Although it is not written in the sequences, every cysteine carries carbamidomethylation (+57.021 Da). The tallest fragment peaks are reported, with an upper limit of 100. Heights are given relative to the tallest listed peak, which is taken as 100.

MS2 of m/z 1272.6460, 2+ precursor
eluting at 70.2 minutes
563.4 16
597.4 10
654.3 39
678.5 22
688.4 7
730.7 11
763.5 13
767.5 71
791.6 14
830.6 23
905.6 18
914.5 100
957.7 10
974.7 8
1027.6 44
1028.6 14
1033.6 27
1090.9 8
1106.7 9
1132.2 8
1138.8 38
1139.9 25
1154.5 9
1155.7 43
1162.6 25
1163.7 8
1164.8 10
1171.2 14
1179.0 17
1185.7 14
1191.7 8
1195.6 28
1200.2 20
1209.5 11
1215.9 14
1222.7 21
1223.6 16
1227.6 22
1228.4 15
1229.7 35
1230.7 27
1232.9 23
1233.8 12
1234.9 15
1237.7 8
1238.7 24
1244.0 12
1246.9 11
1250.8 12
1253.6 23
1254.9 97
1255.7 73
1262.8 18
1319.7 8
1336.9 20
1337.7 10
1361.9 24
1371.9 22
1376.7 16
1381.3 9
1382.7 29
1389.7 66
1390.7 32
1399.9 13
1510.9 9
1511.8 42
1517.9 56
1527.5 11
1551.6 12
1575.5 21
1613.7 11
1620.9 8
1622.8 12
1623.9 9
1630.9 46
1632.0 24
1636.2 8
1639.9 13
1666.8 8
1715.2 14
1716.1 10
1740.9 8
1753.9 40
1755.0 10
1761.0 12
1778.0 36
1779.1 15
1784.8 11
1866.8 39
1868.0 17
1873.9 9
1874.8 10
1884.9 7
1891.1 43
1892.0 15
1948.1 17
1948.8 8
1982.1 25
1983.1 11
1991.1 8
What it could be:
#1 LHIAQDINQENLQLFLGSYN(+0.98)GR	strong, 90%
Mods: deamidation on N20; Chemical formula: C112H174N32O36; Precursor error: +0.2 ppm; Explained intensity: 51%; Bonds covered: 12 of 21; Source protein: Protein NDRG3 (Ndrg3, Q9QYF9); Residues: 211-232; Order not fixed by the main ion series: L1-Q5, N11-L12, S18-R22
Peaks accounted for: 563.4 is b5; 597.4 is y5; 654.3 is y6; 678.5 is b6; 763.5 is a7; 767.5 is y7; 791.6 is b7; 905.6 is b8; 914.5 is y8; 1027.6 is y9; 1028.6 is y9 isotope; 1033.6 is b9; 1155.7 is y10; 1162.6 is b10; 1163.7 is b10 isotope; 1250.8 is y11-H2O; 1382.7 is y12; 1389.7 is b12; 1390.7 is b12 isotope; 1511.8 is y13; 1517.9 is b13; 1622.8 is y14-NH3; 1623.9 is y14-NH3 isotope; 1630.9 is b14; 1632.0 is b14 isotope; 1639.9 is y14; 1753.9 is y15; 1755.0 is y15 isotope; 1761.0 is b15-NH3; 1778.0 is b15; 1779.1 is b15 isotope; 1866.8 is y16; 1868.0 is y16 isotope; 1891.1 is b16; 1892.0 is b16 isotope; 1948.1 is b17; 1982.1 is y17; 1983.1 is y17 isotope

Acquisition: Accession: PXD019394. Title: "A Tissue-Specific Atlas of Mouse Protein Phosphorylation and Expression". Material from Mus musculus was analysed. The sample: run type: fraction series; material: brain; extract: whole proteome, in-gel tryptic digest; fraction: 8. Digestion was done with trypsin. Measured on LTQ Orbitrap (CID). Fragment masses are of low resolution, good to about 0.5 m/z.